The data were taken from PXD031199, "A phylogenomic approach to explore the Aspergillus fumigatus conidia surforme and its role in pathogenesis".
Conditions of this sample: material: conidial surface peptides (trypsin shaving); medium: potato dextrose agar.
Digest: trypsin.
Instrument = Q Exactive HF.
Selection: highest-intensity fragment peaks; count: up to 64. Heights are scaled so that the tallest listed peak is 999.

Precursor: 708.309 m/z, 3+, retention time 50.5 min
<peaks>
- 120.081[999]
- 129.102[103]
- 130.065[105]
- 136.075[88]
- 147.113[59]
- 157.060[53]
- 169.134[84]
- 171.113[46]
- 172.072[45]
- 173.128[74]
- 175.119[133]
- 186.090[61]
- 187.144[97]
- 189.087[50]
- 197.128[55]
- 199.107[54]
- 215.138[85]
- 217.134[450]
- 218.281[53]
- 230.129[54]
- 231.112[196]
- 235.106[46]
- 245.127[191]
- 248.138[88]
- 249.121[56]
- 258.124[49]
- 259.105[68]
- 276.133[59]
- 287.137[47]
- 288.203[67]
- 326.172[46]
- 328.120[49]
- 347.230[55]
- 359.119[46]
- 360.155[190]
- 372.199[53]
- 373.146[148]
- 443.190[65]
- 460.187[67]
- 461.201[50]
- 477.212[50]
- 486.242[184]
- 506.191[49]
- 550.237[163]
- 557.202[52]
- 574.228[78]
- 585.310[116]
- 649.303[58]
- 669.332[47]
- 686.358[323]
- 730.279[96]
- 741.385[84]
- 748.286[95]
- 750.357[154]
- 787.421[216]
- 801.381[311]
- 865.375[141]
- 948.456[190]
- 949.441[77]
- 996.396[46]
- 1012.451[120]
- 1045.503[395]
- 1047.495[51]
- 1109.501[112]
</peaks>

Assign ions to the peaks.
175.119 y1 +R | 550.237 y4 +NNM(ox) | 649.303 y5 +V | 750.357 y6 +T | 865.375 y7 +D | 1012.451 y8 +F | 1109.501 y9 +P | 276.133 b2 +QF | 477.212 b4 +NS | 372.199 y3-CH4SO | 486.242 y4-CH4SO | 585.310 y5-CH4SO | 686.358 y6-CH4SO | 801.381 y7-CH4SO | 948.456 y8-CH4SO | 1045.503 y9-CH4SO | 258.124 b2-H2O | 259.105 b2-NH3 | 373.146 b3-NH3 | 460.187 b4-NH3 | 574.228 b5-H2O | 748.286 b7-H2O | 996.396 b9-H2O | 248.138 a2 | 360.155 int. PFD | 461.201 int. TPFD | 120.081 imm(F)

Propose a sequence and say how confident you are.
QFNSDSSFTPFDTVNNM(ox)R
Confidence: secure, 99%

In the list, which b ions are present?
b2 and b4.